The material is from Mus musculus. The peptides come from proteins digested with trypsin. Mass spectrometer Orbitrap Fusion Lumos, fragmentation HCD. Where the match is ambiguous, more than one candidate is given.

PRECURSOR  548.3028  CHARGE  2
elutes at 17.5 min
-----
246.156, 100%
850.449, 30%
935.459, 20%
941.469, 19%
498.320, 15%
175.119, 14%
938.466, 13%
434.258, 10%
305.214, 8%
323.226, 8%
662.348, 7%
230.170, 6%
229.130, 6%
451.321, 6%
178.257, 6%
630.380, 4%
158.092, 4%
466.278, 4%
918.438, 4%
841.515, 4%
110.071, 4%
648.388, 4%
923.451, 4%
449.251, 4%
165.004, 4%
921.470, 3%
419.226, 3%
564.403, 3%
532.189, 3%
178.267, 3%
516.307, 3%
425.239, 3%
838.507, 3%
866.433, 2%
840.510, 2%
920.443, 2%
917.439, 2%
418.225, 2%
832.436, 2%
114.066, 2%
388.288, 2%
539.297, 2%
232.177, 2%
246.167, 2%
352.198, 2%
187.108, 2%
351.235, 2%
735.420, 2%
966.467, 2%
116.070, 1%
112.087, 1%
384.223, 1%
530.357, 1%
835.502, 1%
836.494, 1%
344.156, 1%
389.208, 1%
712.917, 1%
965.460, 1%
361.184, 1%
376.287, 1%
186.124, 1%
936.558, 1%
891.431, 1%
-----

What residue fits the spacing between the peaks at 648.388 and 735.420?
Observed 87.032, residue mass 87.032, matched to serine (S).

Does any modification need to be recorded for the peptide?
Yes, it carries a TMTpro tag on the N-terminus.

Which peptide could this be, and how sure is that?
(tmtpro)-ELTSDAR (95%)

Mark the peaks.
{"112.087": "imm. R-NH3", "158.092": "y1-NH3+", "175.119": "y1+", "229.130": "y2-NH3+", "246.156": "y2+", "305.214": "whole tag", "344.156": "y3-NH3+", "361.184": "y3+", "434.258": "b1+", "539.297": "precursor-H2O++", "630.380": "b3-H2O+", "648.388": "b3+", "662.348": "y6+", "735.420": "b4+", "832.436": "b5-H2O+", "850.449": "b5+"}

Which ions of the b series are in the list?
b1, b3, b4 and b5.